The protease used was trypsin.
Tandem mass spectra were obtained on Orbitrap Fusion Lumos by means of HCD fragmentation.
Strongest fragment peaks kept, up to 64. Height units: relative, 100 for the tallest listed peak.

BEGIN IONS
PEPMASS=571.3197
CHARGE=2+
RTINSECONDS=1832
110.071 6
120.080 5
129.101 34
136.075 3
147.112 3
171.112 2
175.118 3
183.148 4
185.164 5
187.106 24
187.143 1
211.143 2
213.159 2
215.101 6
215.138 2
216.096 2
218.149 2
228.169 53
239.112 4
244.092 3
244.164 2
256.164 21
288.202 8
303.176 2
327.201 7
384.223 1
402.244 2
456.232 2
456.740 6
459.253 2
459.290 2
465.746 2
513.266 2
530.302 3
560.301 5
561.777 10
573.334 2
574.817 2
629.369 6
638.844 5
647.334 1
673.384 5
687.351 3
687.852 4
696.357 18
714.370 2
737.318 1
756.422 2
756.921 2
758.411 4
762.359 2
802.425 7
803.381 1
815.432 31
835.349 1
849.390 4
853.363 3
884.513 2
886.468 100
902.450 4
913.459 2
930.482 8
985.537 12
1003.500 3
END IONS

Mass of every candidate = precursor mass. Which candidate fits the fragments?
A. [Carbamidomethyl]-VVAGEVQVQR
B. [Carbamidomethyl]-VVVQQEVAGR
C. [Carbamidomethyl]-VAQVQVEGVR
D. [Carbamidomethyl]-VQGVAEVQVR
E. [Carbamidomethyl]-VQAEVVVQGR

It is A, [Carbamidomethyl]-VVAGEVQVQR.

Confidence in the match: 0.85
Fragment ions: a1 129.101; int. VA 171.112; y1 175.118; a2 228.169; b2 256.164; y2 303.176; b3 327.201; b4 384.223; y3 402.244; b5 513.266; y4 530.302; y5 629.369; y6 758.411; y7 815.432; y8 886.468; y9 985.537